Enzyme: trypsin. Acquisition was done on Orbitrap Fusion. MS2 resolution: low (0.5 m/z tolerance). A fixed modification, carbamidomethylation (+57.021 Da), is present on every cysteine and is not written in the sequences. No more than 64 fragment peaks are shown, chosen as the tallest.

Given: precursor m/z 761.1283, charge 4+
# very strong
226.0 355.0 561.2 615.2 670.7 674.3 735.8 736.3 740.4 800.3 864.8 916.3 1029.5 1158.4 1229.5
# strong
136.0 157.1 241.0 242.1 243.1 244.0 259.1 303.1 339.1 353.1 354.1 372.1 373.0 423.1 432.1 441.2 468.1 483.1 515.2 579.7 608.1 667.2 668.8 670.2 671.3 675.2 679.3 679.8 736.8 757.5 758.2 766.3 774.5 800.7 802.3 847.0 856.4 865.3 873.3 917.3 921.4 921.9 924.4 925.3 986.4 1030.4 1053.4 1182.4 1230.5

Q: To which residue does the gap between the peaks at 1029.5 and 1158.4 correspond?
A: Between the peaks lies a gap of 128.9, matching glutamate (E), for which the residue mass is 129.0.

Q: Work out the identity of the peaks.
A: 303.1 [y2 +QR], 432.1 [y3 +E], 561.2 [y4 +E], 674.3 [y5 +L], 802.3 [y6 +K], 916.3 [y7 +N], 1029.5 [y8 +I], 1158.4 [y9 +E], 1229.5 [y10 +A], 735.8 [y12++ +LQ], 800.3 [y13++ +E], 864.8 [y14++ +E], 921.9 [y15++ +L], 986.4 [y16++ +E], 373.0 [b3 +ENE], 917.3 [y7 isotope], 1030.4 [y8 isotope], 1230.5 [y10 isotope]

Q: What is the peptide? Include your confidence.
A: ENELQAKEEELEELQAEINKLEEQR
Match confidence: 99%
Competing matches: none in contention

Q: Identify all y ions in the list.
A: y2, y3, y4, y5, y6, y7, y8, y9, y10, y12, y13, y14, y15 and y16.

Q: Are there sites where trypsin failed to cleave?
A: 2 left uncut: after K7 and K20.

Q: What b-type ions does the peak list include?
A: b3.

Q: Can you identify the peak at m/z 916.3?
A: The ion y7 accounts for m/z 916.3: the last 7 residues (NKLEEQR), charge 1+.